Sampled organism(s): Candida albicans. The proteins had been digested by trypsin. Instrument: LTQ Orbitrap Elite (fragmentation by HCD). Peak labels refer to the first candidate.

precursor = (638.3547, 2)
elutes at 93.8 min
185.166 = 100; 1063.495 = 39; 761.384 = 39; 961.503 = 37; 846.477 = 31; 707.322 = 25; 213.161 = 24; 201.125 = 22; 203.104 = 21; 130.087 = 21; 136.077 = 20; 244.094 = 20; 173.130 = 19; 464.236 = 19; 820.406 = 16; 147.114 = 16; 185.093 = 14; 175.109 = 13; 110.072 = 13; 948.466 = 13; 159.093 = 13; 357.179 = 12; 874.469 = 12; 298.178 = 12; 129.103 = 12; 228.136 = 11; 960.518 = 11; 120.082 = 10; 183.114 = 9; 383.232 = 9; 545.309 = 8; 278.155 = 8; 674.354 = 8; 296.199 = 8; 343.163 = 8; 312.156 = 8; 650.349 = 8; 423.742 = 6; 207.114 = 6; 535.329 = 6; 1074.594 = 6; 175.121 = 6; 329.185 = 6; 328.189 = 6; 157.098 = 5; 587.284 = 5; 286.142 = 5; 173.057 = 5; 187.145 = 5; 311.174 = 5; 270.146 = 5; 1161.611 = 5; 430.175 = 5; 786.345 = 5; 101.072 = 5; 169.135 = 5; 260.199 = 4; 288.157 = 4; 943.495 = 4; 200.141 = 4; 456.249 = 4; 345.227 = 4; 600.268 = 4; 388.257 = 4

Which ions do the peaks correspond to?
- y(1), 147.114
- y(2), 260.199
- y(3), 388.257
- y(4), 535.329
- y(5), 650.349
- y(7), 846.477
- y(7)(2+), 423.742
- y(8), 960.518
- b(2), 203.104
- y(1)-18, 129.103
- y(1)-17, 130.087
- y(8)-17, 943.495
- b(2)-18, 185.093
- b(3)-18, 298.178
- a(2), 175.109
- int. NPV, 311.174
- int. PVD, 312.156
- int. TIN, 329.185
- int. PVDFQ, 587.284
- immonium Q, 101.072
- immonium F, 120.082

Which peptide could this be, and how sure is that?
1) TTINPVDFQLK (confidence 0.99)
Further peaks fit a co-eluting peptide: LSISISEAEVAR, 2+, precursor 637.85. Ions: y(1) 175.121, b(2) 201.125, y(3) 345.227, y(5) 545.309, y(6) 674.354, y(7) 761.384, y(8) 874.469, y(9) 961.503, y(11) 1161.611